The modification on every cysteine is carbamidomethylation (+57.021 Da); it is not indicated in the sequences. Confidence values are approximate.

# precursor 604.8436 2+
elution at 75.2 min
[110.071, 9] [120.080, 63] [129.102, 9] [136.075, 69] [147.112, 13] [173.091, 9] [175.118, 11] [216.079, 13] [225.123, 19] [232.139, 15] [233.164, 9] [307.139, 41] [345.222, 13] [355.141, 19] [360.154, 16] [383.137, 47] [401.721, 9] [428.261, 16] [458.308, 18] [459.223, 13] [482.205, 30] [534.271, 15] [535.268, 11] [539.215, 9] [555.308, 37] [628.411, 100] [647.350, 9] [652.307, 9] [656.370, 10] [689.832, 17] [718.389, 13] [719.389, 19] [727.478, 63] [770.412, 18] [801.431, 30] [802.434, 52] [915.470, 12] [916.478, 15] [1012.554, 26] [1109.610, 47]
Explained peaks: [(628.411, "y6"), (727.478, "y7"), (383.137, "int(PD[-18.0106]GM)"), (1109.610, "y11"), (555.308, "y11^2+"), (482.205, "b5"), (1012.554, "y10"), (458.308, "y4"), (232.139, "y2"), (345.222, "y3"), (175.118, "y1")]
Putative peptide: VPD[-18.0106]GMVGLIIGR - 85%
Formula: C54H93N15O14S; Precursor mass error: -1.7 ppm; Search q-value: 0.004; From protein: Far upstream element-binding protein 2 (KHSRP, Q92945); Position in protein: 151-162; Stretches of unproven order: D3-M5, G7-L8

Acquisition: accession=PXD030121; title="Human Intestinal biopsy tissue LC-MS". Species: Homo sapiens. Experimental condition: material: colon biopsy tissue; clinical group: severe ulcerative colitis; treatment: none (no infliximab history). Digested with trypsin. The spectra come from Orbitrap Exploris 480, and fragmentation was by HCD.